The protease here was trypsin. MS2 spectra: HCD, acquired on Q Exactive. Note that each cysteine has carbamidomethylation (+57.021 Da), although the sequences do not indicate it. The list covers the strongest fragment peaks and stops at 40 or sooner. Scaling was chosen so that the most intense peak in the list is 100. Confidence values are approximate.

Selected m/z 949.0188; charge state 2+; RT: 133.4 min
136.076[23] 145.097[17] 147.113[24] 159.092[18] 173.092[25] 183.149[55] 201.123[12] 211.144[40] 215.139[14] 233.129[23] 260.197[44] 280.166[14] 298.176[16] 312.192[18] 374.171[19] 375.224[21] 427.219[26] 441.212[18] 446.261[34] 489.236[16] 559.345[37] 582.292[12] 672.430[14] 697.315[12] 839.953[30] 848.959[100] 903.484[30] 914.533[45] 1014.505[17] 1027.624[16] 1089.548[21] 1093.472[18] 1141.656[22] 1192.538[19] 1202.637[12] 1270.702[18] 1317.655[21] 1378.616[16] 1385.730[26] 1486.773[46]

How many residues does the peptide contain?
Length: 17 residues.

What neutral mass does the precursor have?
Computed: 1896.023 Da. Method: (m/z − 1.00728) × 2.

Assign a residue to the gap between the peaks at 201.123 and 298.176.
That is a gap of 97.053, so it matches proline (P) (residue mass 97.053).

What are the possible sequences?
ISPLTDENINQILADLK
Posterior probability: 0.99

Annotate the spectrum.
mz,ion
147.113,y1
260.197,y2
375.224,y3
446.261,y4
559.345,y5
672.430,y6
914.533,y8
1027.624,y9
1141.656,y10
1270.702,y11
1385.730,y12
1486.773,y13
848.959,y15++
201.123,b2
298.176,b3
839.953,y15-H2O++
280.166,b3-H2O
183.149,internal PL-CO
211.144,internal PL
215.139,internal LT
312.192,internal PLT
427.219,internal PLTD

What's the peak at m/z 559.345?
m/z 559.345, ion y5, the last 5 residues (LADLK), charge 1+.